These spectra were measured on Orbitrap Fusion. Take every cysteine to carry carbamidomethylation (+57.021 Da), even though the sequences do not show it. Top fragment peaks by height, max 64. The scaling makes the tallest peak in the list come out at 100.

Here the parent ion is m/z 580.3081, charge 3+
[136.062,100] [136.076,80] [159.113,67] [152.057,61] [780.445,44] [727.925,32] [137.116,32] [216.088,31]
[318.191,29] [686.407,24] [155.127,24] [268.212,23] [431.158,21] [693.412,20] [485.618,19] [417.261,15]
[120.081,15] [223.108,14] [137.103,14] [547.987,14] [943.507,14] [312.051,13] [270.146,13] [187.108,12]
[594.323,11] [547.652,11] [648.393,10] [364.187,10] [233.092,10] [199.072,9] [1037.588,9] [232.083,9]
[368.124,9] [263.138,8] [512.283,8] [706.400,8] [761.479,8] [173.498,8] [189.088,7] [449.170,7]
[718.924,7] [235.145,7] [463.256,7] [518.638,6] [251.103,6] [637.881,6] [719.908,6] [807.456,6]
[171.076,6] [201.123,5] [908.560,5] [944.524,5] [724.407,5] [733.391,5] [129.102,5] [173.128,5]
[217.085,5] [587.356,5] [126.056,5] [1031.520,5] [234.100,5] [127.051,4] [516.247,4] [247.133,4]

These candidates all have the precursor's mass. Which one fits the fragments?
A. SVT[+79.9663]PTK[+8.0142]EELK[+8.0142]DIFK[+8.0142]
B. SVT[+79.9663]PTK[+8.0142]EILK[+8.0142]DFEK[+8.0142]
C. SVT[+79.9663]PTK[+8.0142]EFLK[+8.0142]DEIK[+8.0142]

The answer is SVT[+79.9663]PTK[+8.0142]EFLK[+8.0142]DEIK[+8.0142], option C.

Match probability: 95%
Fragment matches: [(159.113, "a2"), (727.925, "y12-H3PO4 2+"), (137.116, "y1-H2O"), (686.407, "y11 2+"), (155.127, "y1"), (268.212, "y2"), (120.081, "imm F"), (547.987, "precursor-H3PO4 3+ M+1"), (270.146, "b3-H3PO4"), (187.108, "b2"), (547.652, "precursor-H3PO4 3+"), (648.393, "y5"), (1037.588, "y8"), (368.124, "b3"), (512.283, "y4"), (761.479, "y6"), (637.881, "y10 2+"), (724.407, "int PTK[+8.0142]EFL"), (733.391, "b7-H3PO4"), (587.356, "y9 2+")]